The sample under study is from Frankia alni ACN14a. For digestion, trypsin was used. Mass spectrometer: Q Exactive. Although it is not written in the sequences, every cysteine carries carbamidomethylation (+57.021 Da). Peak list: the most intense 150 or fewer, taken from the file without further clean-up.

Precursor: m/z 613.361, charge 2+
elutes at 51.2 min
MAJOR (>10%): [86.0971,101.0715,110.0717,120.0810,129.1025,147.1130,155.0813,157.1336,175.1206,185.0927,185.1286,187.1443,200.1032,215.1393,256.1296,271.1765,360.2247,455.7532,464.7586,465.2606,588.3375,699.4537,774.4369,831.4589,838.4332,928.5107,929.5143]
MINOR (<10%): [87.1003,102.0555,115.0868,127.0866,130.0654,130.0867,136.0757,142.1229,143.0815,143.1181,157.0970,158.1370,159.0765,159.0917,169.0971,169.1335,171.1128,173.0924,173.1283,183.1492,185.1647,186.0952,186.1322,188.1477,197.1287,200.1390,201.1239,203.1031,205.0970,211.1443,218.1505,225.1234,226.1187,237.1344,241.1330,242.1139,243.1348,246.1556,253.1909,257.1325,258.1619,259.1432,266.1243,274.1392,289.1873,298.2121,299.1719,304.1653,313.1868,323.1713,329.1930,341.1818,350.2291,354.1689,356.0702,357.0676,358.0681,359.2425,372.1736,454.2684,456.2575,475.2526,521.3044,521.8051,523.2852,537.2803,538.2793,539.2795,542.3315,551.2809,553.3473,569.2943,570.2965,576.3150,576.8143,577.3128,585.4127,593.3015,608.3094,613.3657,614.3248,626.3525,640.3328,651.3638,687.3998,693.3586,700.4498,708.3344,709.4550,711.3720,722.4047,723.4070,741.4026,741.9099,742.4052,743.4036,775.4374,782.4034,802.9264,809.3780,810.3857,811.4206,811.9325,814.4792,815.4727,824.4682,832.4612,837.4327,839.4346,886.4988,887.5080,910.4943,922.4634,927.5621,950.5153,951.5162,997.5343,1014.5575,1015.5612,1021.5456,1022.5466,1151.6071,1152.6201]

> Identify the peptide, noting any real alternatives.
LALPGSVLDAAAK
Conf.: 99%

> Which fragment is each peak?
147.1130 [y1], 218.1505 [y2], 289.1873 [y3], 360.2247 [y4], 475.2526 [y5], 588.3375 [y6], 687.3998 [y7], 774.4369 [y8], 831.4589 [y9], 928.5107 [y10], 464.7586 [y10^2], 521.3044 [y11^2], 185.1286 [b2], 298.2121 [b3], 129.1025 [y1-18], 130.0867 [y1-17], 200.1390 [y2-18], 201.1239 [y2-17], 271.1765 [y3-18], 910.4943 [y10-18], 455.7532 [y10-18^2], 157.1336 [a2], 613.3657 [p^2], 115.0868 [int(AA-28)], 127.0866 [int(PG-28)], 143.0815 [int(AA)], 155.0813 [int(PG)], 183.1492 [int(LP-28)], 211.1443 [int(LP)], 242.1139 [int(PGS)], 341.1818 [int(PGSV)], 454.2684 [int(PGSVL)], 569.2943 [int(PGSVLD)], 86.0971 [immonium L/I], 87.1003 [immonium L/I isotope], 158.1370 [a2 isotope], 186.1322 [b2 isotope], 456.2575 [y10-18^2 isotope], 465.2606 [y10^2 isotope], 521.8051 [y11^2 isotope], 570.2965 [int(PGSVLD) isotope], 775.4374 [y8 isotope], 832.4612 [y9 isotope], 929.5143 [y10 isotope]